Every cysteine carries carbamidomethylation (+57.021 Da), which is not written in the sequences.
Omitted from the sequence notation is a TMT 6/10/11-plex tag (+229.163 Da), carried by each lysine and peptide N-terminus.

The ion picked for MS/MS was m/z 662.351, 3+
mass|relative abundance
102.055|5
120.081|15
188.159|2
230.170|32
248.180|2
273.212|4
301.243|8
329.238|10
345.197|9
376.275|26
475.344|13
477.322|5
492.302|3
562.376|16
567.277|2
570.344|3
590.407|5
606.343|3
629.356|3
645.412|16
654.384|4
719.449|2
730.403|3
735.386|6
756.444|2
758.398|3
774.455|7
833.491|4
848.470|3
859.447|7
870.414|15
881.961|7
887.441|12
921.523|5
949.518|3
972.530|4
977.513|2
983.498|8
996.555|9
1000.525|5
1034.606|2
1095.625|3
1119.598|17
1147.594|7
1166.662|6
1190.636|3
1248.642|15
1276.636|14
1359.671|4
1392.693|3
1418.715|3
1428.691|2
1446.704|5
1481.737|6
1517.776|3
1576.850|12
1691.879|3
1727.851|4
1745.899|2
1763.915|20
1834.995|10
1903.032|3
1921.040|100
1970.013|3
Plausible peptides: {"DAGREELFEM(ox)SVK": 0.99}
Monoisotopic mass: 1984.0341 Da
Matched intensity: 51%
Bond coverage: 10 of 12
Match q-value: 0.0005
Measured neutral mass: 1984.031 Da
Residues the ladder does not order: A2-R4
Peak identities: 102.06 [Imm-E], 120.08 [Imm-F], 230.17 [whole tag], 345.20 [b1], 376.28 [y1], 475.34 [y2], 562.38 [y3], 629.36 [b4], 645.41 [y4-CH4SO], 730.40 [a5], 758.40 [b5], 774.46 [y5-CH4SO], 859.45 [a6], 870.41 [b6-NH3], 887.44 [b6], 921.52 [y6-CH4SO], 972.53 [a7], 983.50 [b7-NH3], 1000.53 [b7], 1034.61 [y7-CH4SO], 1119.60 [a8], 1147.59 [b8], 1248.64 [a9], 1276.64 [b9], 1359.67 [b10-CH4SO], 1446.70 [b11-CH4SO], 1576.85 [y12-CH4SO]

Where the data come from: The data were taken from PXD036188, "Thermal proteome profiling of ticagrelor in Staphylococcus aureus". Species: Staphylococcus aureus. Sample details: tmt mix: ticagrelor doses and temperatures (2D thermal proteome profiling). Digestion protease: trypsin. Spectrometer: Q Exactive.